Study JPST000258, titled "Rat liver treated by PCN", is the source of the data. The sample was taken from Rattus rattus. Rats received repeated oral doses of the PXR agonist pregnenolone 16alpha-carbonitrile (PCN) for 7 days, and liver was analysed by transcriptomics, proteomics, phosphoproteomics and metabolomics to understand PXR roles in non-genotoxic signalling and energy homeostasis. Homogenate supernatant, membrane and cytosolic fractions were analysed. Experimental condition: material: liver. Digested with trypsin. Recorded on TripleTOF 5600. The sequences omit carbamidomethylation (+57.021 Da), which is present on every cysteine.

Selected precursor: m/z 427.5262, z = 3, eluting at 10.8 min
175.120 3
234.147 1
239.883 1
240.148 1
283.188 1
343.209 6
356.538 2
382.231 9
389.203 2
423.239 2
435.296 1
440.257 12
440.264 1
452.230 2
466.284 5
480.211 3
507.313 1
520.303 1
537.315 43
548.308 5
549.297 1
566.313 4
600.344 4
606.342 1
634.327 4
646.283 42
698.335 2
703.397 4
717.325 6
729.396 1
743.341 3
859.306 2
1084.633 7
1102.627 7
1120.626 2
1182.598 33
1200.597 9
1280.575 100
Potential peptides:
1. RRS(ph)PS(ph)PPPAR, probability 99%
Modifications: phosphorylation on S3 and phosphorylation on S5 | Chemical formula: C47H83N19O19P2 | Monoisotopic mass: 1279.5588 Da | Error: -1.6 ppm | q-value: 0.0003 | Source protein: Serine and arginine repetitive matrix 1 (Srrm1, F7FND9)
Assignments: 1280.575 is p; 537.315 is y5; 646.283 is b5-H3PO4; 382.231 is b3-H3PO4; 343.209 is y3; 703.397 is y7-H3PO4; 743.341 is b6-H3PO4; 480.211 is b3; 175.120 is y1; 423.239 is y4-NH3; 440.264 is y4; 240.148 is b4-H3PO4 2+; 606.342 is y6-H3PO4